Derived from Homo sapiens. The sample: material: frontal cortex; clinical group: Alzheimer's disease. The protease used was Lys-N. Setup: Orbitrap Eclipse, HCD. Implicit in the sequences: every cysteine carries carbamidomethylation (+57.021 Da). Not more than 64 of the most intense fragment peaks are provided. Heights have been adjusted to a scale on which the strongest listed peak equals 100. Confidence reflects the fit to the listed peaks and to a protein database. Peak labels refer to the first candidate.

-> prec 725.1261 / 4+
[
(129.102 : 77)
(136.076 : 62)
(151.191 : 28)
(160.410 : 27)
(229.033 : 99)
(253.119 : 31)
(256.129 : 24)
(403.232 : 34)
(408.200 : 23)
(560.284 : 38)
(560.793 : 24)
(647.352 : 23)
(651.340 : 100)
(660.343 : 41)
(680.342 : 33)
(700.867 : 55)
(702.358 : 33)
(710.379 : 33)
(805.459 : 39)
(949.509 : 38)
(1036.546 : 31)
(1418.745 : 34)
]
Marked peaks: y2 +YA (253.119) | y7 (805.459) | y7^2 (403.232) | y9 +GS (949.509) | y10 +S (1036.546) | b10^2 (560.284) | b12^2 +IS (660.343) | b13 +V (1418.745) | b12-H2O^2 (651.340) | b13-H2O^2 (700.867) | PAS internal (256.129) | imm. Y (136.076)
Peptide candidates:
1) KETRTSSESIISVPASSTSGSPSRVIYA (highly likely)
Calculated mass: 2896.4778 Da; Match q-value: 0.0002; Species: Homo sapiens; Neutral mass: 2896.475 Da